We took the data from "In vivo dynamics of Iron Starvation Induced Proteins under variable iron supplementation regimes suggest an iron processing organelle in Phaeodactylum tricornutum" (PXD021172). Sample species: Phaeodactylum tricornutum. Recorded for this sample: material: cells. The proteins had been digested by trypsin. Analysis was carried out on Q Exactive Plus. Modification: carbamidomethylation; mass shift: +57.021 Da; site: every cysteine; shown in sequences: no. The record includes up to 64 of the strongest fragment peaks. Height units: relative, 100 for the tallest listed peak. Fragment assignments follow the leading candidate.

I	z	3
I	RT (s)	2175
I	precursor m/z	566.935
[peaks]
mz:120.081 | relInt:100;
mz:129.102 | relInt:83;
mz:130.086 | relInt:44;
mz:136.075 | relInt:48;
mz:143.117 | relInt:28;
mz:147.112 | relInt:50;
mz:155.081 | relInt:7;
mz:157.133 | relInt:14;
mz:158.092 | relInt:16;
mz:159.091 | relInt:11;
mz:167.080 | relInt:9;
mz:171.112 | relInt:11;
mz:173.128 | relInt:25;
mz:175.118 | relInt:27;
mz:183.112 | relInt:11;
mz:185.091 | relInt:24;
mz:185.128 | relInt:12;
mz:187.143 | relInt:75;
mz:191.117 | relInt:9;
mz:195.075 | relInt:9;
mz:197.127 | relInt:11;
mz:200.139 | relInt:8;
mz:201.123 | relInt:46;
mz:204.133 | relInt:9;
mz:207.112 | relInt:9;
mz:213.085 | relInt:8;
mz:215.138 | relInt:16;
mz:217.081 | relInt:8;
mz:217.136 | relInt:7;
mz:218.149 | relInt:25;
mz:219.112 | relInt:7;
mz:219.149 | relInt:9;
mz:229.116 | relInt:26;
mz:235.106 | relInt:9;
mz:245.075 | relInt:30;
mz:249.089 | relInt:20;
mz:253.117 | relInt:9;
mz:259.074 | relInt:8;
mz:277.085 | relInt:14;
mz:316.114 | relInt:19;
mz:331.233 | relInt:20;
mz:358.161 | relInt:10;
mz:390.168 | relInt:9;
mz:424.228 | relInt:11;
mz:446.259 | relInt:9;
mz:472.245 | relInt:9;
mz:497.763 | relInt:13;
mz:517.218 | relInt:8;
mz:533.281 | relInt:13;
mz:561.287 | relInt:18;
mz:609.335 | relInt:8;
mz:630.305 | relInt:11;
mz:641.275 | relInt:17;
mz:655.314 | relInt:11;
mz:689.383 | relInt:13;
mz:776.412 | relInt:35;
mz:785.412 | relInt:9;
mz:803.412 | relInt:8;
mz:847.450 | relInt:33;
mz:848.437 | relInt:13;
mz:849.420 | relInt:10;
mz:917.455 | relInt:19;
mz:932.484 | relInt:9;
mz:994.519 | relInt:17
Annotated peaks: 147.11 -> y1+ +K; 218.15 -> y2+ +A; 331.23 -> y3+ +I; 446.26 -> y4+ +D; 561.29 -> y5+ +D; 689.38 -> y6+ +K; 776.41 -> y7+ +S; 847.45 -> y8+ +A; 424.23 -> y8++; 994.52 -> y9+ +F; 497.76 -> y9++; 533.28 -> y10++ +A; 655.31 -> y12++ +DE; 277.09 -> b2+ +M(ox)E; 390.17 -> b3+ +L; 129.10 -> y1-H2O+; 130.09 -> y1-NH3+; 200.14 -> y2-H2O+; 201.12 -> y2-NH3+; 213.09 -> b2-CH4SO+; 259.07 -> b2-H2O+; 641.28 -> b6-CH4SO+; 249.09 -> a2+; 157.13 -> int IA-CO; 185.13 -> int IA; 191.12 -> int AF-CO; 217.08 -> int DE-CO; 219.11 -> int AF; 229.12 -> int LD; 245.08 -> int DE; 316.11 -> int DEA; 358.16 -> int ELD; 120.08 -> Imm-F
Best candidate: M(ox)ELDEAFASKDDIAK
Probability: 0.99
Alternatives: none found
Modified residues: oxidation on M1
Calculated monoisotopic mass: 1697.7818 Da
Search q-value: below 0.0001
Organism: Phaeodactylum tricornutum